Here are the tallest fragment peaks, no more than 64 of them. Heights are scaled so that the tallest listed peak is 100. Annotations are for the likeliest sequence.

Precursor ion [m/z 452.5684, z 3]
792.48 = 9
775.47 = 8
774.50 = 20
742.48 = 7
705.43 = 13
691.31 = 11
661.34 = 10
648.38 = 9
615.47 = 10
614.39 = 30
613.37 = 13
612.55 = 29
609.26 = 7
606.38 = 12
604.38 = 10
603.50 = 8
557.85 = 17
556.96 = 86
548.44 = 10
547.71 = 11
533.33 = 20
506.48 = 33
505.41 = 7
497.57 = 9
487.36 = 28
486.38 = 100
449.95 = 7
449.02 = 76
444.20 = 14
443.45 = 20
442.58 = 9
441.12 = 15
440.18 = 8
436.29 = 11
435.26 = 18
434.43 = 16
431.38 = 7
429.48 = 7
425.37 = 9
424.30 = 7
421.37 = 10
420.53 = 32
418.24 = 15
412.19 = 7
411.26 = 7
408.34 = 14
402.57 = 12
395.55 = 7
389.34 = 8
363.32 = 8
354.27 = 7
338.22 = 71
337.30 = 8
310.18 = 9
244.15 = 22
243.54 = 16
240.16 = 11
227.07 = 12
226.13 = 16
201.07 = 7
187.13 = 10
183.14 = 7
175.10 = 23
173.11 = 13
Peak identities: 175.10 is y1, 226.13 is b2-H2O, 244.15 is b2, 338.22 is y9 3+, 389.34 is y3, 411.26 is y7-H2O 2+, 420.53 is y7 2+, 449.02 is y8 2+, 486.38 is y4, 487.36 is y4 13C, 506.48 is y9 2+, 556.96 is y10 2+, 614.39 is y5 or b6
Top hit: DQTDGPQKPLTR
How sure: very strong
Calculated mass: 1354.6841 Da
Mass error: -0.5 ppm
Matched intensity: 48%
Backbone bonds with an ion: 7 of 11
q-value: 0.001
Measured neutral mass: 1354.683 Da
Order not fixed by the main ion series: D1-Q2, P6-K8, L10-T11

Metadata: Conditions of this sample: organism: enrichment culture (Acetobacterium wieringae and Comamonas sp.); material: cells; medium: H2/bicarbonate minimal medium; treatment: no isoprene; time: 10 days. Proteins were subjected to digestion with trypsin. Instrument: Orbitrap Fusion Lumos, HCD. Fragment masses are of low resolution, good to about 0.5 m/z.